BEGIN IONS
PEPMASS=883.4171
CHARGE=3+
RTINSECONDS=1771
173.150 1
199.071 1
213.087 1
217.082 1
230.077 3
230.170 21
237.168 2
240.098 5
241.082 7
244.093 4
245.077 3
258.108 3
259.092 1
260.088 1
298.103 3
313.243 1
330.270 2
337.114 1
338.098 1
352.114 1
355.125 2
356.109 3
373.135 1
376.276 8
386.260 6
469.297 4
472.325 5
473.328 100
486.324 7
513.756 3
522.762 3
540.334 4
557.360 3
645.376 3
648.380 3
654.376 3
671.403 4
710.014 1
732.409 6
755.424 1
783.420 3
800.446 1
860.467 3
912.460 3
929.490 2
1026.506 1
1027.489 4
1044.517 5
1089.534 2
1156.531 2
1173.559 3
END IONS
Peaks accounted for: {"y1 +K[TMT6plex]": 376.276, "y2 +P": 473.328, "y2²⁺": 237.168, "y4 +GD": 645.376, "y5 +S": 732.409, "y7 +GA": 860.467, "y10 +GGD": 1089.534, "b2 +QK[TMT6plex]": 486.324, "b3 +A": 557.360, "b4 +N": 671.403, "b5 +E": 800.446, "b6 +E": 929.490, "b7 +D": 1044.517, "b7²⁺": 522.762, "b8 +E": 1173.559, "b2-NH3": 469.297, "b3-NH3": 540.334, "b4-NH3": 654.376, "b5-NH3": 783.420, "b6-NH3": 912.460, "b7-H2O": 1026.506, "b7-NH3": 1027.489, "b7-H2O²⁺": 513.756, "b8-NH3": 1156.531, "int DP": 213.087, "int ED-CO": 217.082, "int GGD": 230.077, "int EQ-H2O": 240.098, "int EE-H2O": 241.082, "int NE": 244.093, "int ED": 245.077, "int EQ": 258.108, "int EE": 259.092, "int SGD": 260.088, "int NEE-H2O": 355.125, "int NEE": 373.135, "tag ion": 230.170}
Top candidate: QK[TMT6plex]ANEEDEQEEGGDGASGDPK[TMT6plex]
Confidence: 99%
Mods: a TMT 6/10/11-plex tag on K2 and a TMT 6/10/11-plex tag on K21
Theoretical neutral mass: 2647.2251 Da
Matched intensity: 88%
Bonds covered: 13 of 20
Protein match: 28 kDa heat- and acid-stable phosphoprotein (Pdap1, Q3UHX2)
Taxon: Mus musculus
Neutral mass: 2647.229 Da

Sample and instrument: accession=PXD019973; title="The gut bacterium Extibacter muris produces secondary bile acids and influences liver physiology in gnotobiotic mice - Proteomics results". Species of origin: Mus musculus. The sample: material: liver. Protein cleavage by trypsin. The peptides were measured on Q Exactive HF.